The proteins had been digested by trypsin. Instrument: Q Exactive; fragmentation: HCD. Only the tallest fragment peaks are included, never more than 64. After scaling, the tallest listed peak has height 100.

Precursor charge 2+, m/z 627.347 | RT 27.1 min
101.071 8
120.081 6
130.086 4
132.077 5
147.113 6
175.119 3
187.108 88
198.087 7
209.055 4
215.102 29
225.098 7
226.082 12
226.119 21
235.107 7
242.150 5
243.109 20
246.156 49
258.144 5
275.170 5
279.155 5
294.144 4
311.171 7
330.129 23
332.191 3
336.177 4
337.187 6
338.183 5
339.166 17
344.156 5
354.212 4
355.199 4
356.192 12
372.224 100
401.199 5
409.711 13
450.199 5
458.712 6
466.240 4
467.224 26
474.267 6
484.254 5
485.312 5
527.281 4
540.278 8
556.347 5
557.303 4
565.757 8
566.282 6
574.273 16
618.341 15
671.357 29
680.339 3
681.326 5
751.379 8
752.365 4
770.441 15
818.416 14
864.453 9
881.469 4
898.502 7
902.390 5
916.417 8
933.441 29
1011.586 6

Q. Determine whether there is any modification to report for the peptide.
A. Modifications to report: none.

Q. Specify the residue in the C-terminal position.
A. K, that is, lysine.

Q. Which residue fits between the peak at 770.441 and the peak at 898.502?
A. Gap 128.061: glutamine (Q), residue mass 128.059.

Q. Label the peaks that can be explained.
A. 147.11 y1, 275.17 y2, 372.22 y3, 485.31 y4, 556.35 y5, 770.44 y7, 898.50 y8, 1011.59 y9, 243.11 b2, 356.19 b3, 484.25 b4, 130.09 y1-NH3, 258.14 y2-NH3, 354.21 y3-H2O, 355.20 y3-NH3, 881.47 y8-NH3, 225.10 b2-H2O, 226.08 b2-NH3, 338.18 b3-H2O, 339.17 b3-NH3, 466.24 b4-H2O, 467.22 b4-NH3, 680.34 b6-H2O, 681.33 b6-NH3, 751.38 b7-H2O, 752.37 b7-NH3, 864.45 b8-H2O, 101.07 a1, 618.34 p-H2O 2+, 187.11 int VD-CO, 215.10 int VD, 226.12 int PQ, 242.15 int LQ

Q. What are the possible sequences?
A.
1) QNLQVDAIPQK - high, 99%

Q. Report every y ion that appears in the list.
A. y1, y2, y3, y4, y5, y7, y8 and y9.

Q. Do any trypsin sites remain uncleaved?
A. The peptide contains none.

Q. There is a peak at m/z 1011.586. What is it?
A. At m/z 1011.586 the ion is y9, which denotes the last 9 residues (LQVDAIPQK), charge 1+.